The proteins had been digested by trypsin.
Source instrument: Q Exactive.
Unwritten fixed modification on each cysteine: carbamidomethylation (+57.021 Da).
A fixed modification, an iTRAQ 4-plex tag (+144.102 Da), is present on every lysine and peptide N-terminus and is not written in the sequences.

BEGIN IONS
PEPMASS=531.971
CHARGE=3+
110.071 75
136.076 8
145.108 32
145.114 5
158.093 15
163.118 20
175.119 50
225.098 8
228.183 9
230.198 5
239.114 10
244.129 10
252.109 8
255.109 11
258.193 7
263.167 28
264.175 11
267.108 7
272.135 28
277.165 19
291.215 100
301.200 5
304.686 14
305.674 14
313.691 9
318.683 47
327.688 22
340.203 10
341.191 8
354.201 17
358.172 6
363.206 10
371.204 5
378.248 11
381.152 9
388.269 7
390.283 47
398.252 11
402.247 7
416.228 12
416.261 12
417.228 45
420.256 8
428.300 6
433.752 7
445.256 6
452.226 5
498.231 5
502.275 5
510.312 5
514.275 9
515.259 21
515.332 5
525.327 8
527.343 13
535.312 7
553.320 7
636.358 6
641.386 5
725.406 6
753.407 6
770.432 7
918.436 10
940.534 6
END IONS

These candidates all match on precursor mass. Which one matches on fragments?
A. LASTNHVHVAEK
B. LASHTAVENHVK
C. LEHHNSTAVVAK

B fits best. Totals of matched b and y ions: 4 for A, 14 for B and 2 for C.

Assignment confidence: firm
Matched peaks: 291.215 (y_1 +K); 390.283 (y_2 +V); 527.343 (y_3 +H); 264.175 (y_3++); 641.386 (y_4 +N); 770.432 (y_5 +E); 940.534 (y_7 +AV); 258.193 (b_1 +L); 416.261 (b_3 +AS); 553.320 (b_4 +H); 277.165 (b_4++); 327.688 (b_5++ +T); 725.406 (b_6 +A); 363.206 (b_6++); 510.312 (y_3-NH3); 753.407 (y_5-NH3); 398.252 (b_3-H2O); 535.312 (b_4-H2O); 636.358 (b_5-H2O); 318.683 (b_5-H2O++); 354.201 (b_6-H2O++); 230.198 (a_1); 388.269 (a_3); 525.327 (a_4); 225.098 (int(SH)); 239.114 (int(HT)); 252.109 (int(NH)); 381.152 (int(ENH)); 110.071 (imm. H); 145.108 (whole tag)